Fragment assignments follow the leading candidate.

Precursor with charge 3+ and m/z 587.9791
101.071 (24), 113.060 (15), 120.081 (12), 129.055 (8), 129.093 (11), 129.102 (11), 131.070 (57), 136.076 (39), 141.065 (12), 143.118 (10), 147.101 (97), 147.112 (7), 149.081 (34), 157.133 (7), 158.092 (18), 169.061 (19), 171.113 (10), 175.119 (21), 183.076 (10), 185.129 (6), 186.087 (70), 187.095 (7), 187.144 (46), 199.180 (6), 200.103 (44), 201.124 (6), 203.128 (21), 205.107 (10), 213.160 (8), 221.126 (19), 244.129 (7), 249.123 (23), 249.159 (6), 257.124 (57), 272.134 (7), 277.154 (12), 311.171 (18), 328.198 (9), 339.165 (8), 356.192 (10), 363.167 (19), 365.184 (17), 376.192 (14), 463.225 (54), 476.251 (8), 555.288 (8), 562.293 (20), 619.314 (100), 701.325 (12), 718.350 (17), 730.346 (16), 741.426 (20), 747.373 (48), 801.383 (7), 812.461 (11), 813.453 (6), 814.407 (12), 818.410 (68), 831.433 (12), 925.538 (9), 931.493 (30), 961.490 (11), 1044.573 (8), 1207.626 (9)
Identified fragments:
y1 +R 175.119
y3 +SN 376.192
y4 +S 463.225
y5 +V 562.293
y6 +G 619.314
y7 +Q 747.373
y8 +A 818.410
y9 +I 931.493
y10 +L 1044.573
b2 +AN 186.087
b3 +A 257.124
b4 +V 356.192
b6 +AQ 555.288
b7 +Y 718.350
b8 +L 831.433
y2-NH3 272.134
y7-NH3 730.346
y7-H2O²⁺ 365.184
y8-NH3 801.383
b2-NH3 169.061
b4-NH3 339.165
b7-NH3 701.325
b8-NH3 814.407
a2 158.092
a4 328.198
internal AV-CO 143.118
internal IA-CO 157.133
internal AV 171.113
internal IA 185.129
internal AQ 200.103
internal GVS 244.129
internal YL-CO 249.159
internal YL 277.154
internal AQY 363.167
internal AQYL 476.251
immonium Q 101.071
immonium Y 136.076
Candidate sequences:
  ANAVAQYLIAQGVSSNR - 99%
Elemental formula: C75H124N24O25; Calculated mass: 1760.9169 Da; Mass error: -0.8 ppm; Matched intensity: 63%; Bonds covered: 13 of 16; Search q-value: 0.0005; Neutral mass: 1760.915 Da; Residues the ladder does not order: A1-N2, A5-Q6, S15-N16

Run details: The peptides result from digestion with trypsin. Peptides were fragmented with HCD and the spectra were recorded on Q Exactive HF.